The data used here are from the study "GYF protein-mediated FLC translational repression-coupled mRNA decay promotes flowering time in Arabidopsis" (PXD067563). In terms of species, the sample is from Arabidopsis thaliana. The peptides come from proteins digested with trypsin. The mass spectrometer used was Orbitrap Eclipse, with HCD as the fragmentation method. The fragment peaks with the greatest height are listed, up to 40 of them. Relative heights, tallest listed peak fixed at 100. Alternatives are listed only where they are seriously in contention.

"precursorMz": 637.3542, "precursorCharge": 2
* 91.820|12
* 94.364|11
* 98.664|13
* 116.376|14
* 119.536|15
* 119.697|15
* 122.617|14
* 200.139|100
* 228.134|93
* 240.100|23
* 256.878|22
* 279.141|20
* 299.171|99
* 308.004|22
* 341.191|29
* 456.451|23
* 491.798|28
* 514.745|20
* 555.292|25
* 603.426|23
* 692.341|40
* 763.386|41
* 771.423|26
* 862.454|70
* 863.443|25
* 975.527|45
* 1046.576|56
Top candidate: NIAIVAHVDHGK
Confidence: very high
Monoisotopic mass: 1272.6939 Da
Matched intensity: 65%
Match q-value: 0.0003
Neutral mass: 1272.694 Da
Matched peaks: [(200.139, "a2"), (228.134, "b2"), (299.171, "b3"), (341.191, "y3"), (555.292, "y5"), (692.341, "y6"), (763.386, "y7"), (862.454, "y8"), (975.527, "y9"), (1046.576, "y10")]